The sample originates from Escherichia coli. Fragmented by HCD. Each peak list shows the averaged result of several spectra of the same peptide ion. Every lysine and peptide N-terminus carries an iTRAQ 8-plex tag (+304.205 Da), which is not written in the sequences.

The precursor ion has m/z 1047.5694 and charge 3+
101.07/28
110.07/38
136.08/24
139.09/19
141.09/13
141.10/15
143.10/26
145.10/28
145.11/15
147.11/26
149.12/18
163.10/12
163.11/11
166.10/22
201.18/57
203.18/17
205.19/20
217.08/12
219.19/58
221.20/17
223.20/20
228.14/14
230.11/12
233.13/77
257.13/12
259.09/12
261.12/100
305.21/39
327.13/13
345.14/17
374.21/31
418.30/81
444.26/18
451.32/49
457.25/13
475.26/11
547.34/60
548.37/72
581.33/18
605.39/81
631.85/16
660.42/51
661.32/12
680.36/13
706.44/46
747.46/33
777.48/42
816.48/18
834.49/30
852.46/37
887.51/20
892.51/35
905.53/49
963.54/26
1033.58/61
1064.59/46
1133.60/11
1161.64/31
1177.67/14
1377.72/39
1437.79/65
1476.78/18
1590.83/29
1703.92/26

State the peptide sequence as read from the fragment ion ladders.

The precursor sits at m/z 1047.5694 with charge 3+, so the neutral mass is 3139.686 Da.

y series read C-terminus first; origin at water plus a proton (19.018):
y1 451.32: +432.30 = K(+304.21)
y2 548.37: +97.05 = P
y3 605.39: +57.02 = G
y4 706.44: +101.05 = T
y5 777.48: +71.04 = A
y6 892.51: +115.03 = D
y7 963.54: +71.03 = A
y8 1064.59: +101.05 = T
y9 1177.67: +113.08 = L/I
y11 1437.79: +260.12 = tentatively L/I + M(+15.99), or P + Y, order unknown
Delta mass, final y ion to intact peptide (MH+): 1702.90 = residues left unassigned

b fragments, read from the N-terminus, starting with one proton (1.007):
b1 418.30: +417.29 = L/I with the terminal +304.21
b2 547.34: +129.04 = E
b3 660.42: +113.08 = L/I
b4 747.46: +87.04 = S
b5 834.49: +87.03 = S
b6 905.53: +71.04 = A
b7 1033.58: +128.05 = Q
b8 1161.64: +128.06 = Q
b10 1377.72: +216.08 = tentatively C + L/I, or D + T, or E + S, order unknown
b11 1476.78: +99.06 = V
b12 1590.83: +114.05 = N
b13 1703.92: +113.09 = L/I

So far the sequence reads LELSSAQQ<gap 216.08>VNL<gap 260.12>LTADATGPK, with masses in place of the unread parts. Each L may be isoleucine.

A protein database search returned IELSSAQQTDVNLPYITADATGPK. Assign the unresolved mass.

The gap of 216.08 is TD, calculated 216.075.
The gap of 260.12 is PY, calculated 260.116.
The whole peptide comes to 3139.686 Da, against 3139.686 measured.

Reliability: 0.99
Annotation: 101.07: immonium Q; 136.08: immonium Y; 217.08: internal TD; 228.14: internal NL; 230.11: internal QT; 233.13: internal PY-CO; 257.13: internal QQ; 261.12: internal PY; 305.21: cleaved tag; 327.13: internal QTD-H2O; 345.14: internal QTD; 374.21: internal LPY; 418.30: b1; 451.32: y1; 475.26: internal PYIT; 547.34: b2; 548.37: y2; 605.39: y3; 660.42: b3; 661.32: internal PYITAD; 706.44: y4; 747.46: b4; 777.48: y5; 816.48: b5-H2O; 834.49: b5; 887.51: b6-H2O; 892.51: y6; 905.53: b6; 963.54: y7; 1033.58: b7; 1064.59: y8; 1161.64: b8; 1177.67: y9; 1377.72: b10; 1437.79: y11; 1476.78: b11; 1590.83: b12; 1703.92: b13